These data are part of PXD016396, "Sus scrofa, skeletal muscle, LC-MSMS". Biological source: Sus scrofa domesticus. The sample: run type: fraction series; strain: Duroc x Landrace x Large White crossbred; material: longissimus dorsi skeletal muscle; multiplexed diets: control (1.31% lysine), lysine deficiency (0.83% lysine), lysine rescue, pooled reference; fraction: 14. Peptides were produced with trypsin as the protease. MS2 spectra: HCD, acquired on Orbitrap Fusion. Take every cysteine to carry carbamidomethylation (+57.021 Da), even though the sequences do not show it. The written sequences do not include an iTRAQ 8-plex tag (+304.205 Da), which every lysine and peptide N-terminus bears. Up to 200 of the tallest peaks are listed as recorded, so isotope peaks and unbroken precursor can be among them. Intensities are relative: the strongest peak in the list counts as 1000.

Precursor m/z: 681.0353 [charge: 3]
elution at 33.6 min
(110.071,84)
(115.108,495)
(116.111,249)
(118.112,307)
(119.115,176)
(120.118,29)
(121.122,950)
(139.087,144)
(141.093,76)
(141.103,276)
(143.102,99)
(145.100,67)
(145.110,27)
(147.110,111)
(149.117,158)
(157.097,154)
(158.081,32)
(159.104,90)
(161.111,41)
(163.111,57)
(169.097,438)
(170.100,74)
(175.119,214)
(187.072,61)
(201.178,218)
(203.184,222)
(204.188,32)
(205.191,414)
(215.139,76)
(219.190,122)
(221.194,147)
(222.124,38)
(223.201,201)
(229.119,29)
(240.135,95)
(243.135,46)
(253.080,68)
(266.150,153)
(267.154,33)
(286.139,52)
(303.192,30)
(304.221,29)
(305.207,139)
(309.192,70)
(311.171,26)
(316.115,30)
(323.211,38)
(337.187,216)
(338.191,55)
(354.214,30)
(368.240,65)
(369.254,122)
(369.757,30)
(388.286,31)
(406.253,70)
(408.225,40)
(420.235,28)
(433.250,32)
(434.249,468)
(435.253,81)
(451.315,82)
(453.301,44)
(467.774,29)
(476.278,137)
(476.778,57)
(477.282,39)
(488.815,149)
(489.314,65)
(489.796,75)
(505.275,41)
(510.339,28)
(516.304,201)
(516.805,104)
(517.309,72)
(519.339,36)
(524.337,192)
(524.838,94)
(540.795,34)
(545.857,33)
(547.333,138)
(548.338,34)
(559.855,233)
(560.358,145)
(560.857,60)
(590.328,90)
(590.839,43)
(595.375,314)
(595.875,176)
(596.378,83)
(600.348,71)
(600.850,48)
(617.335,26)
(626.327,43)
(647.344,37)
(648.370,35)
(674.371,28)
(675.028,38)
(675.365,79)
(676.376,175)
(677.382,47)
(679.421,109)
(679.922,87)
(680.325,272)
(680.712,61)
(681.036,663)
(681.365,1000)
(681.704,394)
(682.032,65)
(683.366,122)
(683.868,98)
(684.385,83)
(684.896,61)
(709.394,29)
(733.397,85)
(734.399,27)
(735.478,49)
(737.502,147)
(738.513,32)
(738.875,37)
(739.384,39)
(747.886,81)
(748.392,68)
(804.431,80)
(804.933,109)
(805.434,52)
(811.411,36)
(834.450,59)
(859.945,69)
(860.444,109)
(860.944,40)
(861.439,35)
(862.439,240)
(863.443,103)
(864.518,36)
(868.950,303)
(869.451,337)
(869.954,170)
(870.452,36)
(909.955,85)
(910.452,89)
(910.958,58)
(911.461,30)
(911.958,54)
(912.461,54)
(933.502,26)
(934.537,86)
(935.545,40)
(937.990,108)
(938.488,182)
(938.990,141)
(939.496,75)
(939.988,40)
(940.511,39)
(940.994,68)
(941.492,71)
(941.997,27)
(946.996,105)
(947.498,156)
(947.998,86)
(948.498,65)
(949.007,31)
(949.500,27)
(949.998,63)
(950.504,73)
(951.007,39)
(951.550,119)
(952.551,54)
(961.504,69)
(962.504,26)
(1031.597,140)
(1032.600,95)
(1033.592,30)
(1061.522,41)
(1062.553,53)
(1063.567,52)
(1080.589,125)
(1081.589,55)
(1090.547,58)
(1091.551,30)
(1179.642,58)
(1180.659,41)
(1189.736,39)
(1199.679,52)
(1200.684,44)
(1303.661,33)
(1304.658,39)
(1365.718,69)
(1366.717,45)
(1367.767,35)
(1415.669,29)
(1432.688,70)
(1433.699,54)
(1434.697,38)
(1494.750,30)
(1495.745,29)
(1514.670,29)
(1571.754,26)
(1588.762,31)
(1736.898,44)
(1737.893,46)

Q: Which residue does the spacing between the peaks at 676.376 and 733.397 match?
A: Taking the difference yields 57.021, in agreement with glycine (G), residue mass 57.021.

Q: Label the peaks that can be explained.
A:
  175.119 y1
  735.478 y3
  368.240 y3^2
  864.518 y4
  951.550 y5
  476.278 y5^2
  1080.589 y6
  540.795 y6^2
  1179.642 y7
  590.328 y7^2
  1365.718 y9
  683.366 y9^2
  1494.750 y10
  747.886 y10^2
  804.431 y11^2
  434.249 b1
  547.333 b2
  676.376 b3
  733.397 b4
  862.439 b5
  961.504 b6
  1090.547 b7
  934.537 y5-NH3
  738.875 y10-H2O^2
  739.384 y10-NH3^2
  406.253 a1
  519.339 a2
  648.370 a3
  834.450 a5
  1062.553 a7
  675.028 precursor-H2O^3
  675.365 precursor-NH3^3
  681.036 precursor^3
  286.139 int(GEV)
  115.108 reporter
  116.111 reporter
  118.112 reporter
  119.115 reporter
  120.118 reporter
  121.122 reporter
  435.253 b1 M+1
  476.778 y5^2 M+1
  477.282 y5^2 M+2
  548.338 b2 M+1
  677.382 b3 M+1
  681.365 precursor^3 M+1
  681.704 precursor^3 M+2
  682.032 precursor^3 M+3
  683.868 y9^2 M+1
  734.399 b4 M+1
  748.392 y10^2 M+1
  804.933 y11^2 M+1
  805.434 y11^2 M+2
  863.443 b5 M+1
  935.545 y5-NH3 M+1
  952.551 y5 M+1
  962.504 b6 M+1
  1081.589 y6 M+1
  1091.551 b7 M+1
  1366.717 y9 M+1
  1495.745 y10 M+1

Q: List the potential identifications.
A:
1) ELEGEVESEQKR - 0.99

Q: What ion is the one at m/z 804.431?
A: It is y11^2 at m/z 804.431: the last 11 residues (LEGEVESEQKR), charge 2+.

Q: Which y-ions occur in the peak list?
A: y1, y3, y4, y5, y6, y7, y9, y10 and y11.

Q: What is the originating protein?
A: Myosin-2 (MYH2, Q9TV63), residues 1825 to 1836; number of other genes with the same peptide: 10.

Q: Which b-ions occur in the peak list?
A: b1, b2, b3, b4, b5, b6 and b7.